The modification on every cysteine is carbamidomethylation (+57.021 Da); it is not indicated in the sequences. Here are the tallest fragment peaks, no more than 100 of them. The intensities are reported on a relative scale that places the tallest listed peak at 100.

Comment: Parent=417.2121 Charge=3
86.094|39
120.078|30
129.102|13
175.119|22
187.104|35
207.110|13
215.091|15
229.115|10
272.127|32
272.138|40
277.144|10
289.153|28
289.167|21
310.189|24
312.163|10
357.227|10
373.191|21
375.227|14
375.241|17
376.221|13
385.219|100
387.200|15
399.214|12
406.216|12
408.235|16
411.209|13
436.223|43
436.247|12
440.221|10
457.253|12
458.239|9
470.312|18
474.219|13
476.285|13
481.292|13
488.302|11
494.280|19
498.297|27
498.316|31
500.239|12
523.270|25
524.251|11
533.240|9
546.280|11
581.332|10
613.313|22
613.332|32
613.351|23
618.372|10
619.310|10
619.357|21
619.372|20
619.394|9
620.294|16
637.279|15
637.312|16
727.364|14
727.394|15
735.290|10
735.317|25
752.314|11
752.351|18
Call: RDLIDNSFNR
Match probability: 99%
PTMs: none
Elemental formula: C52H84N18O18
Theoretical neutral mass: 1248.6211 Da
Error: -5.3 ppm
Share of listed intensity explained: 40%
Backbone bonds with an ion: 8 of 9
Order taken from the database: R1-D2
Fragment annotation:
* 86.094 = immonium L/I
* 120.078 = immonium F
* 175.119 = y1
* 272.138 = b2
* 289.167 = y2
* 357.227 = a3
* 385.219 = b3
* 411.209 = parent-H2O^3
* 436.223 = y3
* 470.312 = a4
* 498.297 = b4
* 523.270 = y4
* 613.332 = b5
* 637.312 = y5
* 727.364 = b6
* 735.317 = y6-NH3

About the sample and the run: organism=Homo sapiens. Recorded for this sample: strain: 414C2 induced pluripotent stem cell line; material: cells. enzyme=trypsin. Measured on TripleTOF 5600.